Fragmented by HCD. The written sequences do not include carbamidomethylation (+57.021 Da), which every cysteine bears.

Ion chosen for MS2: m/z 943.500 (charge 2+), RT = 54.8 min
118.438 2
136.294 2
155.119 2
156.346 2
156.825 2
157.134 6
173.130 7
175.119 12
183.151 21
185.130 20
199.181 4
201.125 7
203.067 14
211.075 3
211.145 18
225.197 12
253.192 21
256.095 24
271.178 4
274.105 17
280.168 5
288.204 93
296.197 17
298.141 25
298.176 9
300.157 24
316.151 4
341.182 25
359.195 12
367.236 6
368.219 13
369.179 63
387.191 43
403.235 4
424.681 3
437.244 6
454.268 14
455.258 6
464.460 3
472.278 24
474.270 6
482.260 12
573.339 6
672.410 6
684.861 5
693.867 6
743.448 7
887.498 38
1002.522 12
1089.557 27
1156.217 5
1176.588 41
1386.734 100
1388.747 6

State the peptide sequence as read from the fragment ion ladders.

Precursor neutral mass is 1884.985 Da (m/z 943.500, charge state 2+).

The y ladder begins at 19.018 (water plus a proton) and is read from the C-terminus:
y1 175.119: +156.101 = R
y2 288.204: +113.085 = L/I
y3 403.235: +115.031 = D
y4 474.270: +71.035 = A
y5 573.339: +99.069 = V
y6 672.410: +99.071 = V
y7 743.448: +71.038 = A
y9 887.498: +144.050 = a gap (could be G + S, in either order)
y10 1002.522: +115.024 = D
y11 1089.557: +87.035 = S
y12 1176.588: +87.031 = S
y14 1386.734: +210.146 = a gap (could be L/I + P, in either order)
What remains between the final y ion and the whole peptide (MH+)? 499.26 = a gap (residues unknown)

The b-ion series, read from the N-terminus, with a start of 1.007 (one proton):
b2 185.130: +184.123 = a gap (could be A + L/I, in either order)
b3 300.157: +115.027 = D
b4 387.191: +87.034 = S

Given the precursor mass, the b ion at 387.191 and the y ion at 1386.734 break bonds that are 113.08 apart: L/I

These steps get as far as {184.123}DSL{210.146}SSD{144.050}AVVADLR, leaving the gaps open. Leu and Ile weigh the same, so both are written L.

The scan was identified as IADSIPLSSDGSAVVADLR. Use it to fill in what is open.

184.123: IA, 184.121 by calculation
210.146: PL, 210.137 by calculation
144.050: GS, 144.053 by calculation
The peptide's calculated mass is 1884.979 Da.

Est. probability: 99%
Peak annotations:
ion	m/z
a2	157.134
SI-CO internal	173.130
y1	175.119
IP-CO internal	183.151
b2	185.130
SI internal	201.125
DS internal	203.067
IP internal	211.145
ADS-H2O internal	256.095
y2-NH3	271.178
ADS internal	274.105
SIP-H2O internal	280.168
y2	288.204
DSI-H2O internal	298.141
SIP internal	298.176
b3	300.157
DSI internal	316.151
a4	359.195
b4-H2O	369.179
b4	387.191
y3	403.235
y4	474.270
b5-H2O	482.260
y5	573.339
y6	672.410
y14-H2O 2+	684.861
y14 2+	693.867
y7	743.448
y9	887.498
y10	1002.522
y11	1089.557
y12	1176.588
y14	1386.734